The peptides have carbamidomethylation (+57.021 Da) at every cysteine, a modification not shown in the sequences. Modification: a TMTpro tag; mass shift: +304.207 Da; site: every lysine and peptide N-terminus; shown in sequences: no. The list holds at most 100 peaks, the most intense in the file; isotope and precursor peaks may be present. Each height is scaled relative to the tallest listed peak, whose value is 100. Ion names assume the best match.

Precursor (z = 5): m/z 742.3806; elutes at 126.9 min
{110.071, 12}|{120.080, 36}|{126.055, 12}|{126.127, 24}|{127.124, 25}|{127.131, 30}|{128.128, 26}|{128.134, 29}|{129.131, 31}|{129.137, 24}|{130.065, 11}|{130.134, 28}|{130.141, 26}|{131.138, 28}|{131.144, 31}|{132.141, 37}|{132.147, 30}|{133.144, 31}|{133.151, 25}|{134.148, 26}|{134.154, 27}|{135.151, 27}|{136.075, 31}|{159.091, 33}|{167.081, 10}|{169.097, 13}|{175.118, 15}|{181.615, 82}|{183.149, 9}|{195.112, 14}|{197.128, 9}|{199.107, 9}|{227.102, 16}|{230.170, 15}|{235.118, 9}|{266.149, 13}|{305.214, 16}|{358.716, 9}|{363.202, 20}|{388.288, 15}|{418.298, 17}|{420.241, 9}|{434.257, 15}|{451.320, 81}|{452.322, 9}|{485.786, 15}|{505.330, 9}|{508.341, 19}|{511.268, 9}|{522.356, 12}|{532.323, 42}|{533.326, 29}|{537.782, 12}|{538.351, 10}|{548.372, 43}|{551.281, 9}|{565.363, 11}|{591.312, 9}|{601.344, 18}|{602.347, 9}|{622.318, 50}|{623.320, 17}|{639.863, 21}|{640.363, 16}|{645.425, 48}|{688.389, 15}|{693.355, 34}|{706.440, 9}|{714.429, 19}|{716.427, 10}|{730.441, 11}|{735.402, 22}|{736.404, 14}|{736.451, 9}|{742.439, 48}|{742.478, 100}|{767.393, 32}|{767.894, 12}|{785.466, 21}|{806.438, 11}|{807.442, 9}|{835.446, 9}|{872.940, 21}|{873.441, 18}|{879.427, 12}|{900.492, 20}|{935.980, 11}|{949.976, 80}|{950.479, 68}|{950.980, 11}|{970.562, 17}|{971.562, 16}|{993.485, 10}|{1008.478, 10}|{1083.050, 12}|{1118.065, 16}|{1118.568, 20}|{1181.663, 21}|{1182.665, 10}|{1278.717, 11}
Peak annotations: 120.080 [imm F], 126.127 [reporter ion], 127.124 [reporter ion], 127.131 [reporter ion], 128.128 [reporter ion], 128.134 [reporter ion], 129.131 [reporter ion], 129.137 [reporter ion], 130.134 [reporter ion], 130.141 [reporter ion], 131.138 [reporter ion], 131.144 [reporter ion], 132.141 [reporter ion], 132.147 [reporter ion], 133.144 [reporter ion], 133.151 [reporter ion], 134.148 [reporter ion], 134.154 [reporter ion], 135.151 [reporter ion], 159.091 [imm W], 175.118 [y1], 266.149 [int PPA], 305.214 [intact tag], 363.202 [int APPP], 434.257 [b1], 505.330 [a2], 532.323 [y4], 533.326 [y4 13C], 591.312 [int PPPALD], 601.344 [y5-98], 602.347 [y5-98 13C], 639.863 [y12-98^2], 640.363 [y12-98^2 13C], 688.389 [y13-98^2], 693.355 [b3], 714.429 [y6-98], 767.393 [b9^2], 767.894 [b9^2 13C], 785.466 [y7-98], 872.940 [b12^2], 873.441 [b12^2 13C], 879.427 [b4], 900.492 [y8-98], 949.976 [b14^2], 950.479 [b14^2 13C], 950.980 [b14^2 13C2], 1008.478 [b5], 1118.065 [b18^2], 1118.568 [b18^2 13C], 1181.663 [y11-98], 1182.665 [y11-98 13C], 1278.717 [y12-98]
Possible sequences:
#1 EVCWEQQLRPGGPGPPAAPPPALDALS(+79.97)PFLR, probability 99%
Chemical formula: C159[13C]7H257N42[15N]2O48PS
Bonds covered: 10 of 30
Species: Homo sapiens
Neutral mass: 3706.867 Da
Order not fixed by the main ion series: V2-C3, Q6-R9, P10-G12, P13-G14, P15-A18, P19-S27, P28-L30

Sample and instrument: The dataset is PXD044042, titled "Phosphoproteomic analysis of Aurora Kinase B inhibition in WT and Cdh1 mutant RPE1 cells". The sample was sourced from Homo sapiens. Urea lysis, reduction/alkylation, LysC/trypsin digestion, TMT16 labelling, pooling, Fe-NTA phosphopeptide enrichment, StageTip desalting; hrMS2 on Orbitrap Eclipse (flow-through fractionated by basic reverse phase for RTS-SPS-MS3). Sample details: strain: RPE1; material: cells; tmt mix: wild type and Cdh1 mutant, barasertib and untreated. Proteins were proteolysed with trypsin. Acquired on Orbitrap Eclipse with HCD.